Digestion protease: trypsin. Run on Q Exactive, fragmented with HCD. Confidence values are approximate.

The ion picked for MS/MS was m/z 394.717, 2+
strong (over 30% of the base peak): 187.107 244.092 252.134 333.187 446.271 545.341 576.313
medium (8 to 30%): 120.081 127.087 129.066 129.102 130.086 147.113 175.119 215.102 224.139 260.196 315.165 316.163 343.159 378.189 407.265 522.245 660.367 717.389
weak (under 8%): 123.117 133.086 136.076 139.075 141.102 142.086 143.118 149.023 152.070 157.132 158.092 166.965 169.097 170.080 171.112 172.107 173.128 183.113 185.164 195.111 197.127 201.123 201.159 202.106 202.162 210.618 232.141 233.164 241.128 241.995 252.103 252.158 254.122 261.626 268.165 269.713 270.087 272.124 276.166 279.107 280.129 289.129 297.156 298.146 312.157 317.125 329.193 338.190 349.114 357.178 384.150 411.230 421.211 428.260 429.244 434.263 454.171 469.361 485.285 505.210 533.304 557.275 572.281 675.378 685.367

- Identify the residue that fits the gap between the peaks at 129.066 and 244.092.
  A residue mass of 115.027, that of aspartate (D), matches the observed gap of 115.026.

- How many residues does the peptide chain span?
  8 amino acid residues.

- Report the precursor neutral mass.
  The calculation (m/z − 1.00728) × 2 returns 787.419 Da.

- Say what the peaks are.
  129.07 = b2, 143.12 = int(IG-CO), 158.09 = y1-NH3, 171.11 = int(IG), 175.12 = y1, 187.11 = int(DV-CO), 215.10 = int(DV), 244.09 = b3, 272.12 = int(GDV), 276.17 = y2, 315.17 = a4, 316.16 = y3-NH3, 333.19 = y3, 343.16 = b4, 428.26 = y4-H2O, 429.24 = y4-NH3, 446.27 = y4, 545.34 = y5, 660.37 = y6, 717.39 = y7

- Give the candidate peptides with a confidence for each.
  AGDVIGTR (confidence 99%)